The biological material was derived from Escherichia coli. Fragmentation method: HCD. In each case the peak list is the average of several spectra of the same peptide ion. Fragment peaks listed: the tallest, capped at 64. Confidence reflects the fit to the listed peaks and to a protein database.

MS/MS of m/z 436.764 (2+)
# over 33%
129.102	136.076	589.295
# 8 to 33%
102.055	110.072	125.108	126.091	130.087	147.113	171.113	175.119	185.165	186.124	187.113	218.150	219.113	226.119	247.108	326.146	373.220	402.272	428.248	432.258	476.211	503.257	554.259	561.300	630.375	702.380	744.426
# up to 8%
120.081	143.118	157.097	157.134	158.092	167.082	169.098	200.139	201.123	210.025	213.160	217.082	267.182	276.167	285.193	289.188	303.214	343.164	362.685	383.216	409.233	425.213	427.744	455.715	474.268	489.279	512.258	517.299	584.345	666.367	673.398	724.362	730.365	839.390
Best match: KNIDLAAK
Estimated confidence: confident
Modified residues: none; Monoisotopic mass: 871.5127 Da; Intensity explained: 29%; Backbone bonds with an ion: 6 of 7; Order taken from the database: N2-I3
Peak identities:
* 129.102 = y1-H2O
* 744.426 = y7
* 147.113 = y1
* 428.248 = precursor-NH3 2+
* 130.087 = y1-NH3
* 218.150 = y2
* 226.119 = b2-NH3
* 402.272 = y4
* 517.299 = y5
* 584.345 = b5
* 201.123 = y2-NH3
* 200.139 = y2-H2O
* 289.188 = y3